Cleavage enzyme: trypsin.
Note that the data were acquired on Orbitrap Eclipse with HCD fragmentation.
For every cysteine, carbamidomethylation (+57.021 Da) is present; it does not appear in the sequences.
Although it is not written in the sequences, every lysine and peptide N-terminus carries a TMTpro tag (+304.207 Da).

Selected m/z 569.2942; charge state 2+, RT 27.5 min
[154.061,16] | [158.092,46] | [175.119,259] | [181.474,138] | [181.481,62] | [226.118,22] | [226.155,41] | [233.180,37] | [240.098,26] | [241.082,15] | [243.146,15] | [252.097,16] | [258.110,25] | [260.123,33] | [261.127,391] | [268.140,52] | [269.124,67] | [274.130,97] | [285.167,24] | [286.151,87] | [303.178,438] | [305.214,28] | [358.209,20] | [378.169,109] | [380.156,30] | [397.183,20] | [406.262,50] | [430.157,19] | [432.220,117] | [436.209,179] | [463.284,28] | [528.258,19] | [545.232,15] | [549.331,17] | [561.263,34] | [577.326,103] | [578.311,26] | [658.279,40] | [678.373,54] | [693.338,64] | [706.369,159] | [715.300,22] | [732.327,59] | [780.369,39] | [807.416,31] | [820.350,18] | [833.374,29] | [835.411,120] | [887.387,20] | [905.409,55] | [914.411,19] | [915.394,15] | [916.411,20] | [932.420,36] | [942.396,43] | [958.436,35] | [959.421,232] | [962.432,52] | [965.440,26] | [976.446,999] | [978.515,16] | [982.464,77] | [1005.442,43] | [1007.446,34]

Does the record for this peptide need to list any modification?
No.

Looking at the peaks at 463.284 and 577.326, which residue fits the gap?
Here the gap is 114.042, a match for asparagine (N) with its residue mass of 114.043.

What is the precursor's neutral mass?
With 1.00728 as the proton mass, (m/z − 1.00728) × 2 = 1136.574 Da.

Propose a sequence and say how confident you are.
TGNEEQR
Chance of being right: 0.99

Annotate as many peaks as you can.
158.092 (y1-NH3), 175.119 (y1), 285.167 (y2-H2O), 286.151 (y2-NH3), 303.178 (y2), 305.214 (whole tag), 406.262 (b1), 430.157 (int(GNEE)), 432.220 (y3), 463.284 (b2), 549.331 (a3), 561.263 (y4), 577.326 (b3), 658.279 (y5-NH3), 678.373 (a4), 706.369 (b4), 715.300 (y6-NH3), 732.327 (y6), 807.416 (a5), 835.411 (b5)

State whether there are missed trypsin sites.
Missed cleavages: none.

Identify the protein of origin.
Phospholipid scramblase 1 (Plscr1, Q9JJ00, Mus musculus), residues 317 to 323.

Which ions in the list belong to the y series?
y1, y2, y3, y4 and y6.